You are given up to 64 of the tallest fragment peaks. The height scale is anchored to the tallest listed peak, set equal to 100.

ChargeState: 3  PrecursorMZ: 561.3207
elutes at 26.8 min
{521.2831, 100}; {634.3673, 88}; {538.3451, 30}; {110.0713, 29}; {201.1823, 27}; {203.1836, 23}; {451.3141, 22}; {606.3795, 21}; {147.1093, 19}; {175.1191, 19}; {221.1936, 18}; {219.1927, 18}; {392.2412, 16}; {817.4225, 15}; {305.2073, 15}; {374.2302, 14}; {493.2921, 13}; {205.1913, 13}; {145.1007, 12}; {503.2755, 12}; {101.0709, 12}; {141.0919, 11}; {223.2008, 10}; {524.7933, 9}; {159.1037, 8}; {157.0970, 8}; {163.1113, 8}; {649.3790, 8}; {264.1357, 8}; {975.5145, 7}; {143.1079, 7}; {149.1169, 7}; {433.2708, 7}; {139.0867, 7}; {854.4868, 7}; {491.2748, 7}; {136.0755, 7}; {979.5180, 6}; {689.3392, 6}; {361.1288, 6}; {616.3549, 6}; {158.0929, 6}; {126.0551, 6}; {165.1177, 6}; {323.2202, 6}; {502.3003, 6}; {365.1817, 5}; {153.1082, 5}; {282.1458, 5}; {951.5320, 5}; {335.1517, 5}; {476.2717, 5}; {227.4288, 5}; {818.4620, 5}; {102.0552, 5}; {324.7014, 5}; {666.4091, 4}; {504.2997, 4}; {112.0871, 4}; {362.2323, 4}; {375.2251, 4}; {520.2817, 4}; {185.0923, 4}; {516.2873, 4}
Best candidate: [iTRAQ8plex]-SELPPSTQSK[iTRAQ8plex]
Reliability: 99%
Precursor error: -6.2 ppm | Matched intensity: 48% | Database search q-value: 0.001 | From protein: p97Bcnt protein (p97bcnt, B6F238) | Precursor neutral mass: 1680.940 Da | Residues the ladder does not order: S6-T7
Fragment ions:
{521.2831, 100} (b2); {634.3673, 88} (b3); {538.3451, 30} (y2); {110.0713, 29} (?); {201.1823, 27} (?); {203.1836, 23} (?); {451.3141, 22} (y1); {606.3795, 21} (?); {147.1093, 19} (?); {175.1191, 19} (?); {221.1936, 18} (?); {219.1927, 18} (?); {392.2412, 16} (b1); {817.4225, 15} (?); {305.2073, 15} (intact tag); {374.2302, 14} (?); {493.2921, 13} (a2); {205.1913, 13} (?); {145.1007, 12} (?); {503.2755, 12} (b2-H2O); {101.0709, 12} (imm. Q); {141.0919, 11} (?); {223.2008, 10} (?); {524.7933, 9} (y7^2); {159.1037, 8} (?); {157.0970, 8} (PS-CO internal); {163.1113, 8} (?); {649.3790, 8} (y3-NH3); {264.1357, 8} (?); {975.5145, 7} (?); {143.1079, 7} (?); {149.1169, 7} (?); {433.2708, 7} (?); {139.0867, 7} (?); {854.4868, 7} (y5); {491.2748, 7} (?); {136.0755, 7} (?); {979.5180, 6} (?); {689.3392, 6} (?); {361.1288, 6} (?); {616.3549, 6} (b3-H2O); {158.0929, 6} (?); {126.0551, 6} (?); {165.1177, 6} (?); {323.2202, 6} (?); {502.3003, 6} (?); {365.1817, 5} (?); {153.1082, 5} (?); {282.1458, 5} (?); {951.5320, 5} (y6); {335.1517, 5} (?); {476.2717, 5} (y6^2); {227.4288, 5} (?); {818.4620, 5} (?); {102.0552, 5} (imm. E); {324.7014, 5} (y3-H2O^2); {666.4091, 4} (y3); {504.2997, 4} (?); {112.0871, 4} (?); {362.2323, 4} (?); {375.2251, 4} (y4-H2O^2); {520.2817, 4} (?); {185.0923, 4} (PS internal); {516.2873, 4} (y7-NH3^2)

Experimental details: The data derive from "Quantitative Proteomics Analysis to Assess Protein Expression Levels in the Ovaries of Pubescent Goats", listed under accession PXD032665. Sampled organism(s): Capra hircus. Sample conditions: strain: Anhui white goat; material: ovary; itraq mix: prepubertal and pubertal ovaries. The proteins had been digested by trypsin. MS/MS acquired on Q Exactive HF.